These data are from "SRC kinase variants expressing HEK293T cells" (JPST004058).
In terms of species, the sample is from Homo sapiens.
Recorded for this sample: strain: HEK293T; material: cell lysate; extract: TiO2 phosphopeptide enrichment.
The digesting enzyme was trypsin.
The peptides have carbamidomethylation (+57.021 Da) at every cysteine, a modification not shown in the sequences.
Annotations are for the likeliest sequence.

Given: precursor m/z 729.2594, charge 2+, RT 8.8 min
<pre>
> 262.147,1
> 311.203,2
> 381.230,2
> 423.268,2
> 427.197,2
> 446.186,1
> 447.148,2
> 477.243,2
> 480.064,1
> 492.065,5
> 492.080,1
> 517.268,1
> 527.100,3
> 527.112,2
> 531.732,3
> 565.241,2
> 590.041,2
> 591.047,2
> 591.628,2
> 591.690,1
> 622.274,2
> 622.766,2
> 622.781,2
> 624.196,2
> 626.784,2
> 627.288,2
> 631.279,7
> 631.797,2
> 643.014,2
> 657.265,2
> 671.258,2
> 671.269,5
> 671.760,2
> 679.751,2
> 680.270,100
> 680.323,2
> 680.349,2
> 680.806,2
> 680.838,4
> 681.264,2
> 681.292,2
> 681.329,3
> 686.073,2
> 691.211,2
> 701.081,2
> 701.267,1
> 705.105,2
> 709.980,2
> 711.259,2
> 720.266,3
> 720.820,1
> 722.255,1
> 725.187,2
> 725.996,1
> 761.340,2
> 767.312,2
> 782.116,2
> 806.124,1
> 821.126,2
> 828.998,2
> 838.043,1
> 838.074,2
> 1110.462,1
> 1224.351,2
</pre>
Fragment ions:
680.270 → y6
767.312 → y7 +S
691.211 → b5
1224.351 → b10
446.186 → y4-H2O
311.203 → b3-H3PO4
720.266 → precursor-H2O++
Plausible peptides:
1. KS(ph)LS(ph)DSESDDSK, more likely than not, 65%
2. KS(ph)LSDSESDDS(ph)K, less likely, 5%
3. KSLS(ph)DSESDDS(ph)K, less likely, 5%